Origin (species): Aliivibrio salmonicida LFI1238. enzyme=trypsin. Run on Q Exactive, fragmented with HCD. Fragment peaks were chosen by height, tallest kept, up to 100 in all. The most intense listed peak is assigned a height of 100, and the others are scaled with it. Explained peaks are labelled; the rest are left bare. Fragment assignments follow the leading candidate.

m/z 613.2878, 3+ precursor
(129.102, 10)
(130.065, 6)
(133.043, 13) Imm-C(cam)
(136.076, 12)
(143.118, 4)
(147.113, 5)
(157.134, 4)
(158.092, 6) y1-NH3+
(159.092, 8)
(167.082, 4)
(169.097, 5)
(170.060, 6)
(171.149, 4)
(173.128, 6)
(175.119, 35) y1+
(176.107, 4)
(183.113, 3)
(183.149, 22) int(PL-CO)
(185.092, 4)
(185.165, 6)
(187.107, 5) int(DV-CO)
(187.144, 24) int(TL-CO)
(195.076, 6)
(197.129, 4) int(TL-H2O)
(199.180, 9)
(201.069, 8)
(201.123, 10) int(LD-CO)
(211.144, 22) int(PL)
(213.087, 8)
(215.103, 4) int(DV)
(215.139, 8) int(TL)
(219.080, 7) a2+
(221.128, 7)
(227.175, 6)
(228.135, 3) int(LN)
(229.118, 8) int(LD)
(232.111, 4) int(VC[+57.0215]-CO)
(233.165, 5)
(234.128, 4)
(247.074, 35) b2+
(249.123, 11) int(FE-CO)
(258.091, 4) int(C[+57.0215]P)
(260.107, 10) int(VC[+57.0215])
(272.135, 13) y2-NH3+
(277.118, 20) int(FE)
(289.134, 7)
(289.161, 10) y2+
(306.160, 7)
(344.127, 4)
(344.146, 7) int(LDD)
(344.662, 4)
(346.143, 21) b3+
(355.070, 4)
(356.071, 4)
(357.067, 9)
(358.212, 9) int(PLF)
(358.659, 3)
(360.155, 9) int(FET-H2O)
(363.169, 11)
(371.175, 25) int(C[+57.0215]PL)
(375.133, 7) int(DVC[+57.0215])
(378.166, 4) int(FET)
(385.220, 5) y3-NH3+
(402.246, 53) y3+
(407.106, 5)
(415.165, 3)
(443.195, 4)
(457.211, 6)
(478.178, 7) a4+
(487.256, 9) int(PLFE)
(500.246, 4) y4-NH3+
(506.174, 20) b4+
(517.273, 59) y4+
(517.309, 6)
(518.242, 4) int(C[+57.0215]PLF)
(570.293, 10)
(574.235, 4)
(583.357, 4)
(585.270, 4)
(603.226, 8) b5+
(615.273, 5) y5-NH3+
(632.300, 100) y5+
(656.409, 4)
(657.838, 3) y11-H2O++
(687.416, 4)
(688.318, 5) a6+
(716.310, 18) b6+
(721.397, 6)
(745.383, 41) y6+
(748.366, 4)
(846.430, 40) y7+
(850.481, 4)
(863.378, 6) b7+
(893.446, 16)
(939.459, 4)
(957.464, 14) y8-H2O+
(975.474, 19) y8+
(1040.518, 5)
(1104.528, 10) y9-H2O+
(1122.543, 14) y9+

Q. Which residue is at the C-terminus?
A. That is arginine (R).

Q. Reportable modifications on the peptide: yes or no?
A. Yes, the peptide is modified: carbamidomethylation on C4.

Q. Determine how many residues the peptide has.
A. Residue count: 15.

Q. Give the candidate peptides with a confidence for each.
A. MDVC[+57.0215]PLFETLDDLNR
Est. probability: 99%
Not ruled out: n/a